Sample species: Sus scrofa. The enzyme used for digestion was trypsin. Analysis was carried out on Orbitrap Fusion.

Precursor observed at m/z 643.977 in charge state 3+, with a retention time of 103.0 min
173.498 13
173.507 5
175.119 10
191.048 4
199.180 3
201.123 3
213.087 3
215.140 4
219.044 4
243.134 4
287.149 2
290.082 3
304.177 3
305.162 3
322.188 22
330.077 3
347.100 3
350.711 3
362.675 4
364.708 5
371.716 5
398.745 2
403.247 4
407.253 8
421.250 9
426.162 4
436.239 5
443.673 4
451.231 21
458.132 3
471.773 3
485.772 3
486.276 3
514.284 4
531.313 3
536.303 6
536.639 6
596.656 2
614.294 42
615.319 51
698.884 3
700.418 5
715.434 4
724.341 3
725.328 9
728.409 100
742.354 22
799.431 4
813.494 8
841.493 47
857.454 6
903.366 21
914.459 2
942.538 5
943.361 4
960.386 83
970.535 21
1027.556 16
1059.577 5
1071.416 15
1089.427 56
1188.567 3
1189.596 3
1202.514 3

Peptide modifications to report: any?
Yes. Present: carboxymethylation on C10.

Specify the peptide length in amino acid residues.
A total of 15 residues.

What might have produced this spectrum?
FRVPDLLEGC[+58.0055]QYEFR
Posterior probability: 99%

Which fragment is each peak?
| m/z | ion |
|---|---|
| 175.119 | y1+ |
| 191.048 | int(GC[+58.0055]-CO) |
| 213.087 | int(PD) |
| 215.140 | int(LE-CO) |
| 219.044 | int(GC[+58.0055]) |
| 243.134 | int(LE) |
| 287.149 | b2-NH3+ |
| 290.082 | int(C[+58.0055]Q) |
| 304.177 | b2+ |
| 305.162 | y2-NH3+ |
| 322.188 | y2+ |
| 347.100 | int(GC[+58.0055]Q) |
| 362.675 | y5-H2O++ |
| 364.708 | b6++ |
| 403.247 | b3+ |
| 421.250 | b7++ |
| 443.673 | y6-NH3++ |
| 451.231 | y3+ |
| 485.772 | b8++ |
| 486.276 | b8++ 13C |
| 514.284 | b9++ |
| 614.294 | y4+ |
| 615.319 | b5+ |
| 700.418 | a6+ |
| 724.341 | y5-H2O+ |
| 725.328 | y5-NH3+ |
| 728.409 | b6+ |
| 742.354 | y5+ |
| 813.494 | a7+ |
| 841.493 | b7+ |
| 903.366 | y6+ |
| 942.538 | a8+ |
| 943.361 | y7-NH3+ |
| 960.386 | y7+ |
| 970.535 | b8+ |
| 1027.556 | b9+ |
| 1071.416 | y8-H2O+ |
| 1089.427 | y8+ |
| 1188.567 | b10+ |
| 1202.514 | y9+ |

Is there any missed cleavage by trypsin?
1 (after R2).

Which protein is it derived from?
Titin (A0A480SN35), residues 11846 to 11860; it is shared, with other genes numbering 19.

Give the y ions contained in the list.
y1, y2, y3, y4, y5, y6, y7, y8 and y9.

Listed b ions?
b2, b3, b5, b6, b7, b8, b9 and b10.